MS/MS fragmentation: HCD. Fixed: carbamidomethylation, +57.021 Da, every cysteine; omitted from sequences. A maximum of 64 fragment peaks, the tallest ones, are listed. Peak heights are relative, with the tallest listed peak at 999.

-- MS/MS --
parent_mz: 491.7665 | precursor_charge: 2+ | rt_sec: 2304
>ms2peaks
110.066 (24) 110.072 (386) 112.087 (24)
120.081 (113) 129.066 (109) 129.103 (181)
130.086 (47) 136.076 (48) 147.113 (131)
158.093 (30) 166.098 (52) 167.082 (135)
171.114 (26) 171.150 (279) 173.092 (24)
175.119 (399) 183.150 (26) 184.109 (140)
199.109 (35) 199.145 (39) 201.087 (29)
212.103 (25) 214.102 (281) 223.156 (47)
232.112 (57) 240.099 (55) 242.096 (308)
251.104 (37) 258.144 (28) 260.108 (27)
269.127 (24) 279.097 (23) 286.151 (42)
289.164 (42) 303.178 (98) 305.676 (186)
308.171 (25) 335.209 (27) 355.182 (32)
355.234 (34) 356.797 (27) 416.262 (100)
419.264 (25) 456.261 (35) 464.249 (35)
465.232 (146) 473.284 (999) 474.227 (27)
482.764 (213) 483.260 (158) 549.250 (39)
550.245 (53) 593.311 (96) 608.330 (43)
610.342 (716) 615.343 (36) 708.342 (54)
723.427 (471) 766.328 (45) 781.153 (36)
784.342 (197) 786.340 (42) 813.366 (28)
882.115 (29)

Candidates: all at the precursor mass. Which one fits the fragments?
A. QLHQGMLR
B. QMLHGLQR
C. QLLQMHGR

QMLHGLQR, candidate B. Matched b and y ions by option: 1 for A, 8 for B and 2 for C.

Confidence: 99%
Interpreted peaks:
| m/z | ion |
|---|---|
| 175.119 | y1 |
| 303.178 | y2 |
| 416.262 | y3 |
| 473.284 | y4 |
| 610.342 | y5 |
| 305.676 | y5++ |
| 723.427 | y6 |
| 260.108 | b2 |
| 158.093 | y1-NH3 |
| 286.151 | y2-NH3 |
| 456.261 | y4-NH3 |
| 593.311 | y5-NH3 |
| 242.096 | b2-H2O |
| 355.182 | b3-H2O |
| 550.245 | b5-NH3 |
| 232.112 | a2 |
| 482.764 | prec-H2O++ |
| 171.114 | internal GL |
| 308.171 | internal LHG |
| 110.072 | immonium H |
| 112.087 | immonium R-NH3 |